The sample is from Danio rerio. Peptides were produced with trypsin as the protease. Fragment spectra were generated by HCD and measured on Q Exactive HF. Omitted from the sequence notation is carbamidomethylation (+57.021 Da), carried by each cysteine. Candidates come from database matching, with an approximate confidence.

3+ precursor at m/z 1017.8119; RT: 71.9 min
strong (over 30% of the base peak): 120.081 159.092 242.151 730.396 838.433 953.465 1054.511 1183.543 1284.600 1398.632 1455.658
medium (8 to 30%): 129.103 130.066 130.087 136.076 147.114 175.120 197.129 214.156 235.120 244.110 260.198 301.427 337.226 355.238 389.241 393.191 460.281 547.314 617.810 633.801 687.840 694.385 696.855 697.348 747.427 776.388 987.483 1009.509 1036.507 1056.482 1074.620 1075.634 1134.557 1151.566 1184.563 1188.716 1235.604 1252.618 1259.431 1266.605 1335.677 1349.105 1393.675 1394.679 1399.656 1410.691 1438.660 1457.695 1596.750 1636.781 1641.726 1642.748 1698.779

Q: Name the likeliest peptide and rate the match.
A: {"QILPHGTPCFTTGWGNTETDGSFSAELK": "99%"}

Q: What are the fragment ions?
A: imm F at 120.081, y1-H2O+ at 129.103, y1-NH3+ at 130.087, y1+ at 147.114, imm W at 159.092, a2+ at 214.156, internal-PH at 235.120, b2+ at 242.151, internal-GW at 244.110, y2+ at 260.198, b3-H2O+ at 337.226, b3+ at 355.238, y3+ at 389.241, internal-PHGT at 393.191, y4+ at 460.281, y5+ at 547.314, b11-H2O++ at 617.810, y12-H2O++ at 633.801, y6+ at 694.385, b13-H2O++ at 696.855, b13-NH3++ at 697.348, b7-NH3+ at 730.396, b7+ at 747.427, y8+ at 838.433, y9+ at 953.465, b9-NH3+ at 987.483, y10-H2O+ at 1036.507, y10+ at 1054.511, b10-NH3+ at 1134.557, b10+ at 1151.566, y11+ at 1183.543, b11-NH3+ at 1235.604, b11+ at 1252.618, y12-H2O+ at 1266.605, y12+ at 1284.600, b12-H2O+ at 1335.677, y25++ at 1349.105, b13-NH3+ at 1393.675, b13-NH3+ iso1 at 1394.679, y13+ at 1398.632, b13+ at 1410.691, y14-NH3+ at 1438.660, y14+ at 1455.658, b14+ at 1596.750, b15-NH3+ at 1636.781, y15+ at 1641.726, y16+ at 1698.779